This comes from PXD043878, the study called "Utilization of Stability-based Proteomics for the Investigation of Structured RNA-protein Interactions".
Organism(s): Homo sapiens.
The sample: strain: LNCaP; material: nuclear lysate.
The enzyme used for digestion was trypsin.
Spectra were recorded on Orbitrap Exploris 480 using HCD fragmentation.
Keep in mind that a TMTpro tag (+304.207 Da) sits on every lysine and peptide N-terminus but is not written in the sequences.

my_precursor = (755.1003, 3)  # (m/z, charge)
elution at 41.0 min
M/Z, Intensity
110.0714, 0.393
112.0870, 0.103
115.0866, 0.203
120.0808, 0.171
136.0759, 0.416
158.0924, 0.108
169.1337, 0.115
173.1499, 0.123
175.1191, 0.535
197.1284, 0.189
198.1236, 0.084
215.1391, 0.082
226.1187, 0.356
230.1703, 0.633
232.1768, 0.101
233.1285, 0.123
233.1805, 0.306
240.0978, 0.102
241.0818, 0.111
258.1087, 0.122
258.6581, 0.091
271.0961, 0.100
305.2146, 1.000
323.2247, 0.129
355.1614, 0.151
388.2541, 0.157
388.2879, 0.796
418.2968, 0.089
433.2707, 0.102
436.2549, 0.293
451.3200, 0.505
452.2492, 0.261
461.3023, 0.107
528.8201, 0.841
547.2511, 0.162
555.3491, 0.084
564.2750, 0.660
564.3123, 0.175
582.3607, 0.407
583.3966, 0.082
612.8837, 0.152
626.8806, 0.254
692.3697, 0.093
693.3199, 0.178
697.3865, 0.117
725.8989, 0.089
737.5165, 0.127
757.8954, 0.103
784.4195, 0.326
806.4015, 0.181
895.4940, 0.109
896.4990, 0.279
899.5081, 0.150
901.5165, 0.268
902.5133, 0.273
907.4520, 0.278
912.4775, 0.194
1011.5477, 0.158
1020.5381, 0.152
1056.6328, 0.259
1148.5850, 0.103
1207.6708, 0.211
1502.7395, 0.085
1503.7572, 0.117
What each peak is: 451.3200 is y1 +K; 582.3607 is y2 +M; 697.3865 is y3 +D; 784.4195 is y4 +S; 912.4775 is y5 +Q; 1011.5477 is y6 +V; 1207.6708 is y8 +PV; 737.5165 is b1 +K; 1056.6328 is b4 +FGD; 528.8201 is b4++; 626.8806 is b6++ +PV; 120.0808 is immonium F; 305.2146 is whole tag
Assignment: KFGDPVVQSDMK 99%
Chemical formula: C83[13C]21H170N18[15N]6O28S; Error: -3.2 ppm; Bonds covered: 8 of 11; Protein's organism: Homo sapiens